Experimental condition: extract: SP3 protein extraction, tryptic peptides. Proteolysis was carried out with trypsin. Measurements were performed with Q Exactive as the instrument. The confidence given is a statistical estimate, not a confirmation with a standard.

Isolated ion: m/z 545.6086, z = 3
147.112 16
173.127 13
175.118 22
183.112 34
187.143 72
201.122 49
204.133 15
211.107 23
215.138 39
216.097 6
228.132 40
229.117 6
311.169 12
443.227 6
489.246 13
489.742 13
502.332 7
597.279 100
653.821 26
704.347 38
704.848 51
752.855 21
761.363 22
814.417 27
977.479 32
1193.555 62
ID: LNTLSQ[Deamidated]YSRYGFGK
Confidence in the match: 98%
Mods: deamidation on Q6
Monoisotopic mass: 1633.8100 Da
Cleavages seen: 8 of 13
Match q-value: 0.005
Precursor neutral mass: 1633.804 Da
Order not shown by the fragments: S5-Q6, S8-F12
Peak labels: [(147.112, "y1"), (204.133, "y2"), (814.417, "y7"), (977.479, "y8"), (489.246, "y8^2"), (1193.555, "y10"), (597.279, "y10^2"), (653.821, "y11^2"), (704.347, "y12^2"), (761.363, "y13^2"), (228.132, "b2"), (752.855, "y13-NH3^2"), (211.107, "b2-NH3"), (311.169, "b3-H2O"), (173.127, "LS-CO internal"), (183.112, "LS-H2O internal"), (187.143, "TL-CO internal"), (201.122, "LS internal"), (215.138, "TL internal"), (216.097, "NT internal"), (704.848, "y12^2 iso1")]